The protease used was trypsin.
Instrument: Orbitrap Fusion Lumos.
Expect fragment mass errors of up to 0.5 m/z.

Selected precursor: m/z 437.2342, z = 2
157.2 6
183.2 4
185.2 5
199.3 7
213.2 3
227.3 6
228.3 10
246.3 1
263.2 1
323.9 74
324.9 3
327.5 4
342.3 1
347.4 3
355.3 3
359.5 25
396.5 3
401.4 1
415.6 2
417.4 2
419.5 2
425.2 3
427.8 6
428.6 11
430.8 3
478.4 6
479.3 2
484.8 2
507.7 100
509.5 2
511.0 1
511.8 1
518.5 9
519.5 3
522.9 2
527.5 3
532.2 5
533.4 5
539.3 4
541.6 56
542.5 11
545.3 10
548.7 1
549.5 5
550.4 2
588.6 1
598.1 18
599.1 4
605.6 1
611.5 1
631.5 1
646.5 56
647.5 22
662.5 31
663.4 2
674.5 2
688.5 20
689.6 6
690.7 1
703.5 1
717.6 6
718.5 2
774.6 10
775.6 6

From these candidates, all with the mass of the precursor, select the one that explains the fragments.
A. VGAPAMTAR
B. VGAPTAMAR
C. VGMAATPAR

It is A, VGAPAMTAR.

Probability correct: 99%
Assigned peaks: b3 at 228.3, y6++ at 323.9, y3 at 347.4, y7++ at 359.5, b5 at 396.5, prec-H2O++ at 428.6, y4 at 478.4, y4 M+1 at 479.3, b6-H2O at 509.5, b6 at 527.5, y5 at 549.5, y5 M+1 at 550.4, y6 at 646.5, y6 M+1 at 647.5, y7 at 717.6, y7 M+1 at 718.5, y8 at 774.6, y8 M+1 at 775.6